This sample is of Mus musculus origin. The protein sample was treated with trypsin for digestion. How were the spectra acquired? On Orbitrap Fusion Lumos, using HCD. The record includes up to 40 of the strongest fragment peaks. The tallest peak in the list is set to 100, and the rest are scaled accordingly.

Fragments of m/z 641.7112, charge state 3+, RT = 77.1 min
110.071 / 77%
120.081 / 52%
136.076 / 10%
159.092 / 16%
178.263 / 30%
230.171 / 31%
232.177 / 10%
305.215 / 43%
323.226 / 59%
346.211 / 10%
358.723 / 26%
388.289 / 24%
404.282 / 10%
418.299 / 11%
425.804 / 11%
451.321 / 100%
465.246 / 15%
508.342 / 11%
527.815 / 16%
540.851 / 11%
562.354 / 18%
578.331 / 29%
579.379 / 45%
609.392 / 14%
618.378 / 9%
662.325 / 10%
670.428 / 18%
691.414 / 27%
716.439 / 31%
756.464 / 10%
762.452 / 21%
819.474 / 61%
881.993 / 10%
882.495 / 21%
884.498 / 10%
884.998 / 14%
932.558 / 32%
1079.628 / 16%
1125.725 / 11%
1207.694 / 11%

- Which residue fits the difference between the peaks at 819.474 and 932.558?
  The step is 113.084; leucine or isoleucine (L/I) has residue mass 113.084 and matches it.

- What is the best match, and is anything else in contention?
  {"(tmtpro)-C(cam)LLAGLFQHQK(tmtpro)": "99%"}

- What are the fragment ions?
  y1 = 451.32, y2 = 579.38, y3 = 716.44, y3²⁺ = 358.72, b1 = 465.25, b2 = 578.33, b3 = 691.41, b4 = 762.45, b5 = 819.47, b6 = 932.56, b7 = 1079.63, b8 = 1207.69, y2-NH3 = 562.35, immonium H = 110.07, immonium F = 120.08, cleaved tag = 305.22